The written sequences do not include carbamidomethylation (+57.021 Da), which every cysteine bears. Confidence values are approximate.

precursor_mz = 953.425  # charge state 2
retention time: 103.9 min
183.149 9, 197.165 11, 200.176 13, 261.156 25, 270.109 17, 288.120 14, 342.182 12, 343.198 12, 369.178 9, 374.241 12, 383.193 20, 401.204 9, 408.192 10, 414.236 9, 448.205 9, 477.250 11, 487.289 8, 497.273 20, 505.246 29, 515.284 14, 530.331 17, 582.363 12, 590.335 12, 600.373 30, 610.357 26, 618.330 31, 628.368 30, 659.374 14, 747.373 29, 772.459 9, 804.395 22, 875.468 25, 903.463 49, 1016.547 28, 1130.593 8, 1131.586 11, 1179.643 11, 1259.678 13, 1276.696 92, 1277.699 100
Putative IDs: {"TTDEMLQEFSYLGDEK": "60%"}
Neutral mass: 1904.835 Da
Peak labels: 448.205 = y4
Probably mixed in: KVDATIPPFYIEGVINK, charge 2, m/z 952.53; its peaks: 261.156 = y2 | 343.198 = b3 | 374.241 = y3 | 414.236 = b4 | 515.284 = b5 | 530.331 = y5 | 628.368 = b6 | 659.374 = y6 | 772.459 = y7 | 1179.643 = y10 | 1276.696 = y11

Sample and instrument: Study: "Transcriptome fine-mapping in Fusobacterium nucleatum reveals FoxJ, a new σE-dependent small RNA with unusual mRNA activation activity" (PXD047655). Organism: Fusobacterium nucleatum subsp. nucleatum ATCC 23726. Experimental condition: strain: ATCC 23726; material: cells; genome: NZ_CP028109.1. The digesting enzyme was trypsin. The mass spectrometer used was Orbitrap Fusion, with HCD as the fragmentation method.